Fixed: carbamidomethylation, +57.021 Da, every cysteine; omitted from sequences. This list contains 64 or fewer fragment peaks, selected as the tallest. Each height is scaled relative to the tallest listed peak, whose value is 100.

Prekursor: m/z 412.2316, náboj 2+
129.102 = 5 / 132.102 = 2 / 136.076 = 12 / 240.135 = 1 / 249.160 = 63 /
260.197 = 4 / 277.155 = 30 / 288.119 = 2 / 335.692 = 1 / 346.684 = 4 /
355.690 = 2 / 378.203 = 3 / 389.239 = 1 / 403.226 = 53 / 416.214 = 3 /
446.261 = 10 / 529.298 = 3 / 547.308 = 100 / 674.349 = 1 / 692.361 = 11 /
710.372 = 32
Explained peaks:
132.102 → y1
136.076 → Imm-Y
249.160 → a2
260.197 → y2
277.155 → b2
288.119 → internal TGE
346.684 → b6 2+
355.690 → y6 2+
378.203 → b3
389.239 → y3
403.226 → parent-H2O 2+
416.214 → internal TGEK
446.261 → y4
529.298 → y5-H2O
547.308 → y5
674.349 → b6-H2O
692.361 → b6
710.372 → y6
Peptide call: IYTGEKL
Certainty: secure
Elemental formula: C38H62N8O12
Precursor error: -0.1 ppm
Intensity explained: 98%
Bonds covered: 6 of 6
Measured neutral mass: 822.449 Da
Order not fixed by the main ion series: none

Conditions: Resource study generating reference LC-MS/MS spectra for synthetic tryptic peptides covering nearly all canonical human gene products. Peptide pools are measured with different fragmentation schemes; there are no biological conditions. Sample conditions: run type: standard. Which fragmentation method? HCD. The peptides are synthetic standards.